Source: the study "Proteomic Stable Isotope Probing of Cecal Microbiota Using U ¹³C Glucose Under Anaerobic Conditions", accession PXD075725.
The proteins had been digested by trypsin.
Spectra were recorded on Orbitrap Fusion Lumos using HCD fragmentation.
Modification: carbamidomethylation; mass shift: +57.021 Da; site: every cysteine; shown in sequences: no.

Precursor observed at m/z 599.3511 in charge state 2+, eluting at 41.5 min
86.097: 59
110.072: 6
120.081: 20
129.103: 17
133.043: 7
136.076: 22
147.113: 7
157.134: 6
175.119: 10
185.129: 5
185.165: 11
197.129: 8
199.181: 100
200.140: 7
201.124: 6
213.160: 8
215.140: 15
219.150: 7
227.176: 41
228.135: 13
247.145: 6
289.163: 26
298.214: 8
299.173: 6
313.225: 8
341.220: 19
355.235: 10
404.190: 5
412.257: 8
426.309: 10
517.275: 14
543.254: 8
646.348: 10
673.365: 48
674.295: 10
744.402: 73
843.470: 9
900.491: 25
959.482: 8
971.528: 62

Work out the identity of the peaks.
{"a2": 199.18, "y7": 744.40, "y10": 971.53, "L/I immonium": 86.10, "y6": 673.37, "b2": 227.18, "y2": 289.16, "y9": 900.49, "int IAGV": 341.22, "y4": 517.28, "int AGV": 228.14, "int VI-CO": 185.17, "y1": 175.12, "b4": 355.24, "y8": 843.47, "b3": 298.21, "int VI": 213.16, "int IA-CO": 157.13, "int AGVA": 299.17, "int IA": 185.13, "y3": 404.19}

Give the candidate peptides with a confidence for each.
1. LIAGVAGVIDNR: very high, 99%

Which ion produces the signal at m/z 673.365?
The m/z 673.365 peak is y6, meaning the last 6 residues (GVIDNR), charge 1+.

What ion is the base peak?
At m/z 199.181: a2, corresponding to the first 2 residues (LI), charge 1+, minus CO.

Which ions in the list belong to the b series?
b2, b3 and b4.

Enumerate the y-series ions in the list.
y1, y2, y3, y4, y6, y7, y8, y9 and y10.